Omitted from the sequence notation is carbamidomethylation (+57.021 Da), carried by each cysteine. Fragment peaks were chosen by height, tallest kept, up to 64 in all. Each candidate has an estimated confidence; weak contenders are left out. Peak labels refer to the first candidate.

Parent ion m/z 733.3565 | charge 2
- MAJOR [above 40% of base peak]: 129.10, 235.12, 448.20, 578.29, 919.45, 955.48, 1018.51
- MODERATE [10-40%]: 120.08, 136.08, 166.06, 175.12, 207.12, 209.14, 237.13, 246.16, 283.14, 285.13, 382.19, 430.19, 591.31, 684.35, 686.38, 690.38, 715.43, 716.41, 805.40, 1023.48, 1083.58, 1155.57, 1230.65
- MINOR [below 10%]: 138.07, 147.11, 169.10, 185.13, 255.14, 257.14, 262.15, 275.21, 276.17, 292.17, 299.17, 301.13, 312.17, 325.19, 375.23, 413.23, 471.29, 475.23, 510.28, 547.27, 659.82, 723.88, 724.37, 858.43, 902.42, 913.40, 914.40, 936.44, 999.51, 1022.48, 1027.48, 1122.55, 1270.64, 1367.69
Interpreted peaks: 120.08 [F immonium], 136.08 [Y immonium], 175.12 [y1], 209.14 [internal-HV-CO], 237.13 [internal-HV], 262.15 [y2], 283.14 [a2], 301.13 [internal-YH], 375.23 [y3], 430.19 [b3-H2O], 448.20 [b3], 547.27 [b4], 578.29 [y10^2], 591.31 [y5], 659.82 [y11^2], 690.38 [y6], 805.40 [y7], 902.42 [y8-NH3], 919.45 [y8], 1018.51 [y9], 1155.57 [y10]
Potential peptides:
1. FYHVNDVSEISR: high
Elemental formula: C65H96N18O21; Calculated mass: 1464.6997 Da; Precursor mass error: -0.9 ppm; Order not shown by the fragments: S8-E9

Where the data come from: Sample conditions: organism: Metallosphaera javensis; material: whole cells; treatment: none (host monoculture). The proteins were cleaved with trypsin. Data were collected with HCD fragmentation on Orbitrap Exploris 480.